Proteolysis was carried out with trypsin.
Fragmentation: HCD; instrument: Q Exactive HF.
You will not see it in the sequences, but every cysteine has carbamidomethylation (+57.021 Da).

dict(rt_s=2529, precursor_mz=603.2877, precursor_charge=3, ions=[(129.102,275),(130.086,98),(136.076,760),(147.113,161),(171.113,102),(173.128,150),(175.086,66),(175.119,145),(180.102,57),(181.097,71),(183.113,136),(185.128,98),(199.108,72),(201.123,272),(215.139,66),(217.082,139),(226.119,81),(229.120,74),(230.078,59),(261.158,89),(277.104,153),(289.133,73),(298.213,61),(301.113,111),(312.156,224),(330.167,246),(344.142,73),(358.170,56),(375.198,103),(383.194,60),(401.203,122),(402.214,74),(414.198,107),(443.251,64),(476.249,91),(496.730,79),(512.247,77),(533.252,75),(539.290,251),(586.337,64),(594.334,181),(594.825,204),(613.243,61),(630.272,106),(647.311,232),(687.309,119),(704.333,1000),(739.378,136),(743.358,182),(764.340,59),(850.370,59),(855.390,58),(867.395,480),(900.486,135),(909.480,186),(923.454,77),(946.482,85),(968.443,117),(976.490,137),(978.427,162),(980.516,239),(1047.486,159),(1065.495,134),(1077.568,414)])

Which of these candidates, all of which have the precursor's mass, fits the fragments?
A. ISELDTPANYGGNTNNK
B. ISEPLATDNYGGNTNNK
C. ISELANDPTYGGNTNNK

Candidate C, ISELANDPTYGGNTNNK. b and y ions matched: 10 for A, 9 for B and 14 for C.

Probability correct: 99%
Assignments:
| m/z | ion |
|---|---|
| 704.333 | y7 |
| 136.076 | immonium Y |
| 867.395 | y8 |
| 129.102 | y1-H2O |
| 201.123 | b2 |
| 330.167 | b3 |
| 647.311 | y6 |
| 312.156 | b3-H2O |
| 743.358 | b7 |
| 147.113 | y1 |
| 1047.486 | y10-H2O |
| 173.128 | a2 |
| 217.082 | SE internal |
| 183.113 | b2-H2O |
| 1065.495 | y10 |
| 401.203 | SELA internal |
| 687.309 | y7-NH3 |
| 968.443 | y9 |
| 301.113 | AND internal |
| 414.198 | LAND internal |
| 375.198 | y3 |
| 171.113 | PT-CO internal |
| 130.086 | y1-NH3 |
| 185.128 | LA internal |
| 476.249 | y4 |
| 261.158 | y2 |
| 923.454 | b9-H2O |
| 533.252 | y10 2+ |
| 199.108 | PT internal |
| 181.097 | PT-H2O internal |
| 443.251 | b4 |
| 230.078 | ND internal |
| 850.370 | y8-NH3 |
| 358.170 | y3-NH3 |